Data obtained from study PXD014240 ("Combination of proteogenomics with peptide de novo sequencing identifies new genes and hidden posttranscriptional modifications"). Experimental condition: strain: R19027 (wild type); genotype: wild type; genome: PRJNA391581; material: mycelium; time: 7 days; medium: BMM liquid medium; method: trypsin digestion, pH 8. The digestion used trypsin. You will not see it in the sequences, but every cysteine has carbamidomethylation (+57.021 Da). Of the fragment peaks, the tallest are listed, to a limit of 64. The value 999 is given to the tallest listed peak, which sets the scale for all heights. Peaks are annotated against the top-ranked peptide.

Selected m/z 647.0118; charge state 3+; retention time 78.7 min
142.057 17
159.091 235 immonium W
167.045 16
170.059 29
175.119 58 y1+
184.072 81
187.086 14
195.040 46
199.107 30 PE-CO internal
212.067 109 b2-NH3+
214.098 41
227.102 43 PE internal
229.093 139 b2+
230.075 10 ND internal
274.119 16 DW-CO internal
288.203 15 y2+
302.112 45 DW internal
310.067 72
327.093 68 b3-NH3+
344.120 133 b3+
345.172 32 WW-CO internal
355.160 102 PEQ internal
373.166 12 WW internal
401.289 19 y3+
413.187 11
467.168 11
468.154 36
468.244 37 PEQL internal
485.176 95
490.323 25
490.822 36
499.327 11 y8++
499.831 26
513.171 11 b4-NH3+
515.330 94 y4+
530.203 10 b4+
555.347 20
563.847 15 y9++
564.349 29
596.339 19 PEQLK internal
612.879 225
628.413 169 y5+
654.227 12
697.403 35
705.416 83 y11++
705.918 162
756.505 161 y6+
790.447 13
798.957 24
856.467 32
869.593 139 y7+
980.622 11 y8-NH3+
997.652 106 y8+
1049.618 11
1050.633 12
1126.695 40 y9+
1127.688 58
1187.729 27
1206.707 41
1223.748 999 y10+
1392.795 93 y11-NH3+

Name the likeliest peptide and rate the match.
NNDWWPEQLKLNILR - 99%

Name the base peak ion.
mz=1223.748; ion=y10+; description=the last 10 residues (PEQLKLNILR), charge 1+